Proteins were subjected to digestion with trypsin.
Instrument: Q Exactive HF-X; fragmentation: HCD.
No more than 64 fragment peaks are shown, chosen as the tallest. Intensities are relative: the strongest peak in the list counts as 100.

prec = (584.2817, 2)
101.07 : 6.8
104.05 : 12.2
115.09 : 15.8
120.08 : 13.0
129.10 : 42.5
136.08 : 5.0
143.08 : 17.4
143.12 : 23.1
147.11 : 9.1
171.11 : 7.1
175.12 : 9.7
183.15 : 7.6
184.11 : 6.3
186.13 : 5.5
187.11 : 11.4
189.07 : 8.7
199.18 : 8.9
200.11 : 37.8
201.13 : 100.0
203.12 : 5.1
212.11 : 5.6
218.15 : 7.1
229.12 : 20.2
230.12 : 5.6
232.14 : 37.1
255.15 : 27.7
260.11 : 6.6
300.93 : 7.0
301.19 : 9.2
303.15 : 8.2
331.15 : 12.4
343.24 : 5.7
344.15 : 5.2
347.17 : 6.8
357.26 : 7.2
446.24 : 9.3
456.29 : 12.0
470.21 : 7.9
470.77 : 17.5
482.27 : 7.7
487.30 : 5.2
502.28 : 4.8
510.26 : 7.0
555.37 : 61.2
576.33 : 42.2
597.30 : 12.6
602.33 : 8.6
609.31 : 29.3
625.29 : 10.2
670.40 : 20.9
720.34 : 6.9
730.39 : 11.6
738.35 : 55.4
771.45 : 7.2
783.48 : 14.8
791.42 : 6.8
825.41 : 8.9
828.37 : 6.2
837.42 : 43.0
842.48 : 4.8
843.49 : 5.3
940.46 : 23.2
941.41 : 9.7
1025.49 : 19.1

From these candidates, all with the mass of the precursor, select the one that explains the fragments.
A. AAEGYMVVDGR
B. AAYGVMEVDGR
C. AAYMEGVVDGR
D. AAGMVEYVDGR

Option D.

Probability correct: 99%
What each peak is: immonium M at 104.05; a2 at 115.09; immonium Y at 136.08; b2 at 143.08; y1 at 175.12; b3 at 200.11; y2 at 232.14; internal-AGM at 260.11; a4 at 303.15; b4 at 331.15; y4 at 446.24; y5 at 609.31; y6-H2O at 720.34; y6 at 738.35; y7 at 837.42; y9 at 1025.49